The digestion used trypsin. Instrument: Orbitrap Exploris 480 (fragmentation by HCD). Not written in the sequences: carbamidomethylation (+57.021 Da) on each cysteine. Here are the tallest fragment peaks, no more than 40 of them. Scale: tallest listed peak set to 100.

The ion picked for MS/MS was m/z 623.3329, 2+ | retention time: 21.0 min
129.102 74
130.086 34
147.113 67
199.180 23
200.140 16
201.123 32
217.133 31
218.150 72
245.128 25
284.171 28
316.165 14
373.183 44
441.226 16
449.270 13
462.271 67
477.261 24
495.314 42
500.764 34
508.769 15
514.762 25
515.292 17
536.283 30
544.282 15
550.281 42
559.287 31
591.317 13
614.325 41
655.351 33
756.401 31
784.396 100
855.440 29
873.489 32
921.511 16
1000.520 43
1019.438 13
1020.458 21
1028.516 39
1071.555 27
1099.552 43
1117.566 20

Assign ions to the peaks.
y1+ = 147.113, y2+ = 218.150, y4+ = 462.271, y5+ = 591.317, y8+ = 873.489, y9++ = 515.292, b3+ = 373.183, b6+ = 655.351, b7+ = 784.396, b8++ = 441.226, b9+ = 1028.516, b9++ = 514.762, b10+ = 1099.552, b10++ = 550.281, y1-H2O+ = 129.102, y1-NH3+ = 130.086, y2-H2O+ = 200.140, y2-NH3+ = 201.123, a7+ = 756.401, a9+ = 1000.520, a10+ = 1071.555, precursor-H2O++ = 614.325, internal-PF-CO = 217.133, internal-PF = 245.128, internal-PFA = 316.165

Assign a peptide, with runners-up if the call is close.
- SERPGKEPFAK [0.99]

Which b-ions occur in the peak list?
b3, b6, b7, b8, b9 and b10.

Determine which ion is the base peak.
m/z 784.396: b7+, the first 7 residues (SERPGKE), charge 1+.

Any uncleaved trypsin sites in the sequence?
Yes, 1; the enzyme did not cut after K6.

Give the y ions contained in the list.
y1, y2, y4, y5, y8 and y9.